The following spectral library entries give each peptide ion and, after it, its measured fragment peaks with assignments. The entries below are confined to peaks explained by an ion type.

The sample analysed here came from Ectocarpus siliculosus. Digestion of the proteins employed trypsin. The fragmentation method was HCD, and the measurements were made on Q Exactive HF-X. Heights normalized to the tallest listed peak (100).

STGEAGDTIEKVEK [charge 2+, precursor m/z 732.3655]
x 129.103 | relInt 40 | annotation y1-H2O
x 147.113 | relInt 46 | annotation y1
x 161.092 | relInt 53 | annotation a2
x 171.077 | relInt 23 | annotation b2-H2O
x 189.087 | relInt 58 | annotation b2
x 228.098 | relInt 57 | annotation b3-H2O
x 258.109 | relInt 35 | annotation GEA internal
x 258.145 | relInt 29 | annotation y2-H2O
x 276.156 | relInt 34 | annotation y2
x 375.152 | relInt 41 | annotation b4
x 375.224 | relInt 24 | annotation y3
x 503.318 | relInt 27 | annotation y4
x 545.294 | relInt 35 | annotation y10^2
x 632.360 | relInt 30 | annotation y5
x 638.326 | relInt 68 | annotation y12^2
x 688.849 | relInt 24 | annotation y13^2
x 723.361 | relInt 32 | annotation precursor-H2O^2
x 846.495 | relInt 35 | annotation y7
x 1018.541 | relInt 100 | annotation y9
x 1089.580 | relInt 79 | annotation y10
x 1275.647 | relInt 45 | annotation y12
Reliability: 99%

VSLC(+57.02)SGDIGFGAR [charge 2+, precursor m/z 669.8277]
x 120.081 | relInt 58 | annotation imm F
x 133.043 | relInt 49 | annotation imm C(cam)
x 159.113 | relInt 20 | annotation a2
x 173.129 | relInt 24 | annotation SL-CO internal
x 175.119 | relInt 31 | annotation y1
x 187.108 | relInt 36 | annotation b2
x 201.123 | relInt 16 | annotation SL internal
x 274.123 | relInt 20 | annotation LC(+57.02) internal
x 282.182 | relInt 36 | annotation b3-H2O
x 460.221 | relInt 17 | annotation b4
x 507.268 | relInt 38 | annotation y5
x 520.235 | relInt 16 | annotation y10^2
x 620.352 | relInt 40 | annotation y6
x 792.401 | relInt 50 | annotation y8
x 879.432 | relInt 100 | annotation y9
x 1039.462 | relInt 83 | annotation y10
x 1152.542 | relInt 18 | annotation y11
Reliability: 99%

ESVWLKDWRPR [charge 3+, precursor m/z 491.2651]
x 159.091 | relInt 26 | annotation imm W
x 175.119 | relInt 11 | annotation y1
x 199.071 | relInt 9 | annotation b2-H2O
x 272.173 | relInt 11 | annotation y2
x 307.679 | relInt 100 | annotation y4^2
x 429.239 | relInt 12 | annotation y6^2
x 578.822 | relInt 35 | annotation y8^2
x 628.353 | relInt 9 | annotation y9^2
Reliability: 99%

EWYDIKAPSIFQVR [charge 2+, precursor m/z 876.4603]
x 136.076 | relInt 39 | annotation imm Y
x 175.119 | relInt 29 | annotation y1
x 228.135 | relInt 13 | annotation QV internal
x 279.096 | relInt 22 | annotation YD internal
x 288.135 | relInt 20 | annotation a2
x 298.119 | relInt 24 | annotation b2-H2O
x 316.129 | relInt 30 | annotation b2
x 576.211 | relInt 25 | annotation b4-H2O
x 594.218 | relInt 27 | annotation b4
x 828.479 | relInt 12 | annotation y7-H2O
x 846.482 | relInt 100 | annotation y7
x 867.450 | relInt 16 | annotation precursor-H2O^2
x 906.433 | relInt 15 | annotation b7
x 917.519 | relInt 87 | annotation y8
x 1045.614 | relInt 65 | annotation y9
x 1273.727 | relInt 16 | annotation y11
Reliability: 99%

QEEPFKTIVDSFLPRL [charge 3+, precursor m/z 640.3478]
x 187.144 | relInt 16 | annotation TI-CO internal
x 215.138 | relInt 17 | annotation TI internal
x 230.114 | relInt 17 | annotation a2
x 240.097 | relInt 17 | annotation b2-H2O
x 241.080 | relInt 16 | annotation b2-NH3
x 258.108 | relInt 11 | annotation b2
x 368.229 | relInt 20 | annotation y3-NH3
x 369.140 | relInt 14 | annotation b3-H2O
x 373.222 | relInt 14 | annotation PFK internal
x 385.254 | relInt 56 | annotation y3
x 421.708 | relInt 11 | annotation b7-H2O^2
x 498.342 | relInt 32 | annotation y4
x 613.255 | relInt 12 | annotation b5-H2O
x 614.245 | relInt 10 | annotation b5-NH3
x 645.402 | relInt 25 | annotation y5
x 732.442 | relInt 60 | annotation y6
x 741.359 | relInt 9 | annotation b6-H2O
x 766.934 | relInt 14 | annotation y13^2
x 822.957 | relInt 12 | annotation y14-NH3^2
x 843.382 | relInt 22 | annotation b7-NH3
x 847.466 | relInt 100 | annotation y7
x 946.540 | relInt 59 | annotation y8
x 956.463 | relInt 21 | annotation b8-NH3
x 1059.615 | relInt 12 | annotation y9
x 1160.652 | relInt 16 | annotation y10
Reliability: 99%